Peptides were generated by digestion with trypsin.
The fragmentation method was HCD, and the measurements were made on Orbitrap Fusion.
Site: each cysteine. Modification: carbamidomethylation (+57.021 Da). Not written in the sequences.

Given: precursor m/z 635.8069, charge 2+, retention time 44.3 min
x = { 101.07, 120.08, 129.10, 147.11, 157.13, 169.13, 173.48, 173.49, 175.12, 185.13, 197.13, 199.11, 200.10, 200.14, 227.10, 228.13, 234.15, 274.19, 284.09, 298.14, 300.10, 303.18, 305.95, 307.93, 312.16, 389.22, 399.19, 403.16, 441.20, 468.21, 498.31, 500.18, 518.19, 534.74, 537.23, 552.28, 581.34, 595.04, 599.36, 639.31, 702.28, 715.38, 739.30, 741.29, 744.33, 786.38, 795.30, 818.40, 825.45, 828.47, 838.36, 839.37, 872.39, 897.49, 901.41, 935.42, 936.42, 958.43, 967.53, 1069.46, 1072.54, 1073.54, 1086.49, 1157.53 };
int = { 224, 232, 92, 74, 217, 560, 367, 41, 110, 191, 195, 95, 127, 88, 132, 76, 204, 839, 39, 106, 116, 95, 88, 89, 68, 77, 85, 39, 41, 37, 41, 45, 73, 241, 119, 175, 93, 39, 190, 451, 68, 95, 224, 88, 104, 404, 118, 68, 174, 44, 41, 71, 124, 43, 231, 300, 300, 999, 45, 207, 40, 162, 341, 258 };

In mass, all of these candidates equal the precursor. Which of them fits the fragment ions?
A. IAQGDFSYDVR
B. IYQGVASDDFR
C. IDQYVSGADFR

(A)
Looking at matched b and y ions, we get 11 for A, 2 for B and 2 for C.

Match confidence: almost certain
Fragment ions:
175.12	y1 +R
274.19	y2 +V
389.22	y3 +D
552.28	y4 +Y
639.31	y5 +S
786.38	y6 +F
901.41	y7 +D
958.43	y8 +G
1086.49	y9 +Q
1157.53	y10 +A
185.13	b2 +IA
1069.46	y9-NH3
534.74	y9-H2O^2
468.21	b5-NH3
157.13	a2
200.10	int AQ
101.07	Q immonium
120.08	F immonium
Likely interfering peptide: KQVAATPEAAPVSDMGDSK/3 at m/z 634.65, with y1 147.11, y2 234.15, b5 498.31, y5 537.23, b6 599.36, y7 739.30, b8 825.45, y8 838.36, y9 935.42, b10 967.53